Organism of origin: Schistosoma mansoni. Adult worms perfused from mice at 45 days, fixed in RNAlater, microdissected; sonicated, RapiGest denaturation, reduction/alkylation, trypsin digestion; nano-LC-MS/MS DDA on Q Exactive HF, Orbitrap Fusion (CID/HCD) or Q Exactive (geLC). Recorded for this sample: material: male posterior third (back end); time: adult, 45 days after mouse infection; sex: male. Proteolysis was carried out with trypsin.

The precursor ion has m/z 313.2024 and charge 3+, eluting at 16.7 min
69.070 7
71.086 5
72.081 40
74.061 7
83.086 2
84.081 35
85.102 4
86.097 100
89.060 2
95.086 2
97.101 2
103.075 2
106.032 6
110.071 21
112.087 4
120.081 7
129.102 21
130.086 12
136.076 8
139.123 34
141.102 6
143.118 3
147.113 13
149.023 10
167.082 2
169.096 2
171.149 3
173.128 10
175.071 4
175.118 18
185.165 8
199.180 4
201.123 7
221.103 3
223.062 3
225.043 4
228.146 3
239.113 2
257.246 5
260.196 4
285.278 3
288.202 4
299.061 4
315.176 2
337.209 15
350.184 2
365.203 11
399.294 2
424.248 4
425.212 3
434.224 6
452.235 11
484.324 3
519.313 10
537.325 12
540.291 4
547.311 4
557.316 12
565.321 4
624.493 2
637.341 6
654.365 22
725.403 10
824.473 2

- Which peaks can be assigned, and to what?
  74.061 y1(2+); 84.081 imm K-NH3; 86.097 imm L/I; 110.071 imm H; 112.087 imm R-NH3; 129.102 y1-H2O; 130.086 y1-NH3; 147.113 y1; 228.146 b2; 260.196 y2; 337.209 a3; 365.203 b3; 434.224 b4-H2O; 452.235 b4; 537.325 a5; 547.311 b5-H2O; 565.321 b5

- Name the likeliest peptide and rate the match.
  RAHSIILK, 99%